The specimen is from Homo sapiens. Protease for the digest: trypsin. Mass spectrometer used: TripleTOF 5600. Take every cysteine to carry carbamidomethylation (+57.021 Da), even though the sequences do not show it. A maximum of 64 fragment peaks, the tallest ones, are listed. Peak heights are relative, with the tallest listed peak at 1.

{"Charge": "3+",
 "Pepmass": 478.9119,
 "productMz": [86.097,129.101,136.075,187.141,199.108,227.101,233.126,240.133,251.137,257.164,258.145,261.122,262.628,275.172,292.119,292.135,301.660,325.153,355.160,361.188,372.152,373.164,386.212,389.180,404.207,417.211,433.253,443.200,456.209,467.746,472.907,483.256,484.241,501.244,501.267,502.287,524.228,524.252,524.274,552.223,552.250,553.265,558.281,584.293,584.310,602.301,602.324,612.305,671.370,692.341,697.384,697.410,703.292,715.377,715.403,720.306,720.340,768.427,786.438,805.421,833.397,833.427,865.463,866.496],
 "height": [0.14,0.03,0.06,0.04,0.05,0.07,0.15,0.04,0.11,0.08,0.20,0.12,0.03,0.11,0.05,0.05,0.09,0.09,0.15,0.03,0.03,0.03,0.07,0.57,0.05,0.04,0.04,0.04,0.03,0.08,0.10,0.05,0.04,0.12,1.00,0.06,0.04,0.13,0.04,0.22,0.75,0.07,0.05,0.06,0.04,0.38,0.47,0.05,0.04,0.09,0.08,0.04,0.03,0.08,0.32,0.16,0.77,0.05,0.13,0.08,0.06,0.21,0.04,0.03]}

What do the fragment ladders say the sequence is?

Neutral mass 1433.714 Da (precursor m/z 478.9119, 3+).

The y ladder begins at 19.018 (water plus a proton) and is read from the C-terminus:
y2 275.172: +256.154 = a gap (could be K + Q, in either order)
y3 404.207: +129.035 = E
y4 501.267: +97.060 = P
y5 602.324: +101.057 = T
y6 715.403: +113.079 = L/I
y7 786.438: +71.035 = A
Difference between MH+ and the last y ion: 648.28 = an open gap

Reading from the N-terminal end, the b series starts at a proton (1.007):
b2 261.122: +260.115 = a gap (could be L/I + M(+15.99), or P + Y, in either order)
b3 389.180: +128.058 = Q
b4 552.250: +163.070 = Y
b6 720.340: +168.090 = a gap (could be A + P, in either order)
b7 833.427: +113.087 = L/I

Joining the ladders at b 552.250 and y 786.438: 97.04 = P

From these steps alone: (260.115 Da)QYPALTPE(256.154 Da). Mass does not tell L from I, so L stands for either.

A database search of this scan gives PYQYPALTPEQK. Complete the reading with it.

- PY: calculated 260.116, observed 260.115
- QK: calculated 256.154, observed 256.154
Peptide mass: 1433.719 Da (calculated).

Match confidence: very strong
Marked peaks: y(2) at 275.172, y(3) at 404.207, y(4) at 501.267, y(4)^2+ at 251.137, y(5) at 602.324, y(5)^2+ at 301.660, y(6) at 715.403, y(7) at 786.438, b(2) at 261.122, b(3) at 389.180, b(4) at 552.250, b(6) at 720.340, b(7) at 833.427, y(1)-H2O at 129.101, y(2)-H2O at 257.164, y(2)-NH3 at 258.145, y(4)-H2O at 483.256, y(4)-NH3 at 484.241, y(5)-H2O at 584.310, y(6)-H2O at 697.384, y(7)-H2O at 768.427, y(8)-H2O at 865.463, b(3)-NH3 at 372.152, a(2) at 233.126, a(3) at 361.188, a(4) at 524.252, a(6) at 692.341, a(7) at 805.421, precursor-H2O^3+ at 472.907, int. TP at 199.108, int. PE at 227.101, int. PEQ at 355.160, int. TPEQ at 456.209, immonium L/I at 86.097, immonium Y at 136.075